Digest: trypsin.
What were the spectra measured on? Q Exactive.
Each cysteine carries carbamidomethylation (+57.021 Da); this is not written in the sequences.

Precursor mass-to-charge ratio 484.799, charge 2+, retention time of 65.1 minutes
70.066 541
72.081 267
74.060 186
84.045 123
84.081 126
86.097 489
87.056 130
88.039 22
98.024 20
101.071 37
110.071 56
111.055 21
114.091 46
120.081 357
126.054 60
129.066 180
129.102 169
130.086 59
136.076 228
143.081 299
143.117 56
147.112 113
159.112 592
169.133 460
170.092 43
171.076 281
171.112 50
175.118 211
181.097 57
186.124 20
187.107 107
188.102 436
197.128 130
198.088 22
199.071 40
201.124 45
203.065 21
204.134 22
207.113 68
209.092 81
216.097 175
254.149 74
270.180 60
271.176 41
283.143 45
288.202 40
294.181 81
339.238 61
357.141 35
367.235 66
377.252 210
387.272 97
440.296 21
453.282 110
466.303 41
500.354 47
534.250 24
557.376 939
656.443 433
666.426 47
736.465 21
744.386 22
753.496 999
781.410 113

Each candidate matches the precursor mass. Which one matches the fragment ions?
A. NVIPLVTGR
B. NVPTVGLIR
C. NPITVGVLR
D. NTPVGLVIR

D fits best. Looking at matched b and y ions, we get 1 for A, 3 for B, 3 for C and 9 for D.

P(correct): 99%
Fragment annotation: [(753.496, "y7"), (557.376, "y5"), (70.066, "imm P"), (86.097, "imm L/I"), (169.133, "internal-PV-CO"), (188.102, "a2"), (656.443, "y6"), (72.081, "imm V"), (175.118, "y1"), (377.252, "y7^2"), (74.060, "imm T"), (216.097, "b2"), (87.056, "a1"), (197.128, "internal-PV"), (387.272, "y3"), (254.149, "internal-PVG"), (367.235, "internal-PVGL"), (270.180, "internal-VGL"), (143.117, "internal-GL-CO"), (171.112, "internal-GL"), (500.354, "y4"), (466.303, "internal-PVGLV"), (271.176, "y2-NH3"), (199.071, "b2-NH3"), (288.202, "y2"), (198.088, "b2-H2O"), (736.465, "y7-NH3")]